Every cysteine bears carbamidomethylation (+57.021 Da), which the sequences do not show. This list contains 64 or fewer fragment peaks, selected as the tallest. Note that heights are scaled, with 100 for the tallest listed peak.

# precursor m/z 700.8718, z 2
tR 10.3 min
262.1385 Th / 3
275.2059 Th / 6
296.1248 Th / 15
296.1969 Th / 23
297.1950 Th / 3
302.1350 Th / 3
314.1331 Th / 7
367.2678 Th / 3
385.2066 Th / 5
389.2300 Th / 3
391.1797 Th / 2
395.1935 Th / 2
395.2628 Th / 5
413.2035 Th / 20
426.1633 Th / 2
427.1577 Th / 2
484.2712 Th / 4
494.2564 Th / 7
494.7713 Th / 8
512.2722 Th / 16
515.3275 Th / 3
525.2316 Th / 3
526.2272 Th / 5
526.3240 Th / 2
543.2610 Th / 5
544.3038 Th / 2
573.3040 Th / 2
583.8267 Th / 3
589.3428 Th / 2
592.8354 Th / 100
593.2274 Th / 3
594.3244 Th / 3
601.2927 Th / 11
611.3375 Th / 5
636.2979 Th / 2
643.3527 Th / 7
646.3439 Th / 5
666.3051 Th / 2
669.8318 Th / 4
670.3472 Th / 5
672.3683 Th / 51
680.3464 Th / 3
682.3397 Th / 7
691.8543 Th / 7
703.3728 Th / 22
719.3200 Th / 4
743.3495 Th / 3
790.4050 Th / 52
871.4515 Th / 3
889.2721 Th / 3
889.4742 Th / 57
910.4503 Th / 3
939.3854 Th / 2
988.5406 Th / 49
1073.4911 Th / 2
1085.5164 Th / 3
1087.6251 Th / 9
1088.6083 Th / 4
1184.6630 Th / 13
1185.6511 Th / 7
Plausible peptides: {"DTPVVVSGGANEKK": "99%"}
Mods: none; Chemical formula: C59H101N17O22; Error: -1.2 ppm; Share of listed intensity explained: 73%; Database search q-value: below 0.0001; Neutral mass: 1399.729 Da; Stretches of unproven order: G9-E12
Ions assigned: {"275.2059": "y2", "296.1248": "b3-H2O", "296.1969": "int PVV", "314.1331": "b3", "385.2066": "a4", "395.1935": "b4-H2O", "395.2628": "int PVVV", "413.2035": "b4", "494.2564": "b5-H2O", "494.7713": "y10++", "512.2722": "b5", "544.3038": "y11++", "583.8267": "y12-H2O++", "592.8354": "y12++", "611.3375": "b6", "643.3527": "y13++", "646.3439": "y6", "691.8543": "p-H2O++", "703.3728": "y7", "790.4050": "y8", "871.4515": "y9-H2O", "889.4742": "y9", "988.5406": "y10", "1087.6251": "y11", "1184.6630": "y12"}

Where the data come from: The material is from Myxococcus xanthus. Sample details: material: cells; treatment: biotin 100 µM and cephalexin 35 µg/ml; time: 4 h; medium: 1% CTT liquid medium; extract: streptavidin enrichment of biotinylated proteins, on-bead tryptic digest. The peptides result from digestion with trypsin. Instrument = Orbitrap Exploris 480; fragmentation = HCD.